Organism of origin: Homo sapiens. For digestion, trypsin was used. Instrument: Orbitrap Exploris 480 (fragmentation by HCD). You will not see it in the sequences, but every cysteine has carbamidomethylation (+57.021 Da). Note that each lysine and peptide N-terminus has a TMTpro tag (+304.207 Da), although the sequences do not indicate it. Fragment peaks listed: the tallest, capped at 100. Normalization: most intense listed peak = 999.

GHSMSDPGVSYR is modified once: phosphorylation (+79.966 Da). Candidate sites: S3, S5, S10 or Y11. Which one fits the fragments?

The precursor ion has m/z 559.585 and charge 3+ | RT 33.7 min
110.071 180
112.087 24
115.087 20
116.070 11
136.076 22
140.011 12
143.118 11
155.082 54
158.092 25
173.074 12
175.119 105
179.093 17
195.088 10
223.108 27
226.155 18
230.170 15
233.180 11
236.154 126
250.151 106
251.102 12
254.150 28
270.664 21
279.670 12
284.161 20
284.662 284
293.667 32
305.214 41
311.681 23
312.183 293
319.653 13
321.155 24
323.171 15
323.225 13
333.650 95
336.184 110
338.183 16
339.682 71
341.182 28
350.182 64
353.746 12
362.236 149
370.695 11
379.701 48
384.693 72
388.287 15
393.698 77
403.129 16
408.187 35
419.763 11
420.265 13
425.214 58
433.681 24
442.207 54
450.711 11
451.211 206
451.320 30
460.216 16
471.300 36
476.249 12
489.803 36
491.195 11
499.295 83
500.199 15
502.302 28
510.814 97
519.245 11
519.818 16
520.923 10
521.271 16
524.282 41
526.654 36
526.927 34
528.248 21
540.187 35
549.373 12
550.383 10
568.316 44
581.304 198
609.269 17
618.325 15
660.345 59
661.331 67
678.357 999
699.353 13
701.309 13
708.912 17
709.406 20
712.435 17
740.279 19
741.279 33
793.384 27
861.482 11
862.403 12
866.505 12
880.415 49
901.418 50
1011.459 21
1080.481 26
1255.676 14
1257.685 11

A fit to b(3)^2+ at 333.650, y(8) at 880.415 and y(9) at 1011.459 is obtained with S3 and not with S5. Evidence: b(3)^2+ at 333.650, y(5) at 581.304 and y(6) at 678.357. Fits S3. Does not fit S10. The modification must be on S3, not on Y11, to fit b(3)^2+ at 333.650, y(5) at 581.304 and y(6) at 678.357. site: S3 | peptide: GHS[+79.9663]MSDPGVSYR.

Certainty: near certain
Annotation:
175.119: y(1)
338.183: y(2)
425.214: y(3)
524.282: y(4)
581.304: y(5)
678.357: y(6)
339.682: y(6)^2+
793.384: y(7)
880.415: y(8)
1011.459: y(9)
362.236: b(1)
499.295: b(2)
250.151: b(2)^2+
333.650: b(3)^2+
500.199: b(6)^2+
158.092: y(1)-17
321.155: y(2)-17
408.187: y(3)-17
660.345: y(6)-18
661.331: y(6)-17
862.403: y(8)-18
1080.481: y(10)-98
609.269: y(11)-98^2+
568.316: b(3)-98
284.662: b(3)-98^2+
699.353: b(4)-98
350.182: b(4)-98^2+
393.698: b(5)-98^2+
433.681: b(5)-18^2+
901.418: b(6)-98
451.211: b(6)-98^2+
491.195: b(6)-18^2+
528.248: b(8)-98^2+
471.300: a(2)
526.927: p-98^3+
155.082: int. PG
223.108: int. SY-28
251.102: int. SY
254.150: int. PGV
341.182: int. PGVS
110.071: Imm-H
112.087: Imm-R-17
136.076: Imm-Y
305.214: intact tag